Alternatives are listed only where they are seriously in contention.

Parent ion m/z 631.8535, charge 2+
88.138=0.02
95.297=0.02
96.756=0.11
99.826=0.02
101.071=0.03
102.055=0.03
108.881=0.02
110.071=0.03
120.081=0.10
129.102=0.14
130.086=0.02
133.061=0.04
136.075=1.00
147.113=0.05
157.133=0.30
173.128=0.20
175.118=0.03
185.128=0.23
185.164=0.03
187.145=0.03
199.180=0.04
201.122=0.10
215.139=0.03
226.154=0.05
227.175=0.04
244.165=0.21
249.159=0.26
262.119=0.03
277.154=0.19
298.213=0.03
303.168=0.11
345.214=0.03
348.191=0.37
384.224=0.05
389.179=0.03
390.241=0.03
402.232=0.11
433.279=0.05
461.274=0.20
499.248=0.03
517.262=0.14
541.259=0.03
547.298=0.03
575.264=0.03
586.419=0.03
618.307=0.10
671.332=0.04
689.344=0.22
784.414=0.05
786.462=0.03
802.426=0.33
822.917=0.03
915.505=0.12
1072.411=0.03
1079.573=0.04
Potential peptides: {"YIALLANEVEK": "near certain, 99%"}
Mods: none
Formula: C58H95N13O18
Theoretical neutral mass: 1261.6918 Da
Precursor error: +0.5 ppm
Intensity explained: 67%
Cleavages seen: 6 of 10
Precursor neutral mass: 1261.692 Da
Stretches of unproven order: Y1-I2, N7-E10
Ion assignments:
88.138=0.02 = ?
95.297=0.02 = ?
96.756=0.11 = ?
99.826=0.02 = ?
101.071=0.03 = ?
102.055=0.03 = immonium E
108.881=0.02 = ?
110.071=0.03 = ?
120.081=0.10 = ?
129.102=0.14 = y1-H2O
130.086=0.02 = y1-NH3
133.061=0.04 = ?
136.075=1.00 = immonium Y
147.113=0.05 = y1
157.133=0.30 = int. IA-CO
173.128=0.20 = ?
175.118=0.03 = ?
185.128=0.23 = int. IA
185.164=0.03 = ?
187.145=0.03 = ?
199.180=0.04 = int. LL-CO
201.122=0.10 = ?
215.139=0.03 = ?
226.154=0.05 = ?
227.175=0.04 = int. LL
244.165=0.21 = ?
249.159=0.26 = a2
262.119=0.03 = ?
277.154=0.19 = b2
298.213=0.03 = int. IAL
303.168=0.11 = ?
345.214=0.03 = ?
348.191=0.37 = b3
384.224=0.05 = ?
389.179=0.03 = ?
390.241=0.03 = ?
402.232=0.11 = ?
433.279=0.05 = a4
461.274=0.20 = b4
499.248=0.03 = ?
517.262=0.14 = ?
541.259=0.03 = ?
547.298=0.03 = ?
575.264=0.03 = ?
586.419=0.03 = ?
618.307=0.10 = y5
671.332=0.04 = y6-H2O
689.344=0.22 = y6
784.414=0.05 = y7-H2O
786.462=0.03 = ?
802.426=0.33 = y7
822.917=0.03 = ?
915.505=0.12 = y8
1072.411=0.03 = ?
1079.573=0.04 = ?

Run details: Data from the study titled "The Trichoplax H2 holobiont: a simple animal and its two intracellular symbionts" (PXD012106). The specimen is from Trichoplax sp. H2. The sample: material: whole animals. Protein digestion was performed with trypsin. Setup: Q Exactive, HCD.